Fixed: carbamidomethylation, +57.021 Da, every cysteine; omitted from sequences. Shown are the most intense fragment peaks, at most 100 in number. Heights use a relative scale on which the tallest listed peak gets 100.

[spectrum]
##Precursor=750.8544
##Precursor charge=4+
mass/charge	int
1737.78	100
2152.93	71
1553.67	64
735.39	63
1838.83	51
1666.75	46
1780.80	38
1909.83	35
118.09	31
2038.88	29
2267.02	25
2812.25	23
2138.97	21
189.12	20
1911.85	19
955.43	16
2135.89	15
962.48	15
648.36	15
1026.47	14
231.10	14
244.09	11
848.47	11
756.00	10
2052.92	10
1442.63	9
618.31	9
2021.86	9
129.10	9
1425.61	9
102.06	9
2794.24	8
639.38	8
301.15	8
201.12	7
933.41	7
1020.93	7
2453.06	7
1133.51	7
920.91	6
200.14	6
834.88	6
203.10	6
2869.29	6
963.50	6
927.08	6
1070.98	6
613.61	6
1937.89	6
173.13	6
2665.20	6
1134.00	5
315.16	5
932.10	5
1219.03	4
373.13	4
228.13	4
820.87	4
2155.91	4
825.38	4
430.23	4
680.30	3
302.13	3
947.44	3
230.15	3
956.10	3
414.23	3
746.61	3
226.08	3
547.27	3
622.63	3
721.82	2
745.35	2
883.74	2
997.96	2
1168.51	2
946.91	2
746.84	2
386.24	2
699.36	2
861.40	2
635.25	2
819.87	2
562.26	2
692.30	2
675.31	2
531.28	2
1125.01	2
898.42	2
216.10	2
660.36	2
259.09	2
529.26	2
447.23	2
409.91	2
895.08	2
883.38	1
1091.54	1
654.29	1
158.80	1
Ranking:
- TEENKIQHNGNCQLNEENLSTKTEAV (99%)
PTMs: only the fixed ones
Formula: C121H198N38O49S
Theoretical neutral mass: 2999.3891 Da
Explained intensity: 59%
Bonds covered: 14 of 25
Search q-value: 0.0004
Protein match: Splicing regulatory glutamine/lysine-rich protein 1 (SREK1, Q8WXA9)
Protein's organism: Homo sapiens
Neutral mass: 2999.388 Da
Order taken from the database: T1-E2, E3-C12, T21-K22
Assignments:
102.06	Imm-E
118.09	y_1
173.13	internal-LS-28
189.12	y_2
200.14	internal-LN-28
201.12	internal-LS
203.10	a_2
216.10	internal-EN-28
226.08	internal-EN-18
228.13	internal-LN
230.15	internal-TK
231.10	b_2
244.09	internal-EN
259.09	internal-EE
302.13	internal-TEA
315.16	internal-NLS
373.13	internal-EEN
430.23	internal-KTEA
648.36	y_6
680.30	b_17^3+
735.39	y_7
756.00	b_19^3+
825.38	b_14-17^2+
848.47	y_8
861.40	b_22^3+
895.08	b_23^3+
946.91	b_16-17^2+
955.43	b_16^2+
1070.98	y_19-17^2+
1133.51	b_19^2+
1168.51	b_20-17^2+
1219.03	b_21-17^2+
1425.61	b_12
1553.67	b_13
1666.75	b_14
1780.80	b_15
1909.83	b_16
2021.86	b_17-17
2038.88	b_17
2135.89	b_18-17
2152.93	b_18
2665.20	b_23-18
2794.24	b_24-18
2812.25	b_24

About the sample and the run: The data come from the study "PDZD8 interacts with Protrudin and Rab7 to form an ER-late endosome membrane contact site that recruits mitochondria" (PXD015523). The origin of the sample is Homo sapiens. The sample: strain: HCT116; material: cells; treatment: DSP crosslinking; extract: immunoprecipitation, on-bead tryptic digest. The digestion used trypsin. For these measurements the instrument was Q Exactive Plus. Fragments with a clear isotope pattern were recalculated as singly charged ions.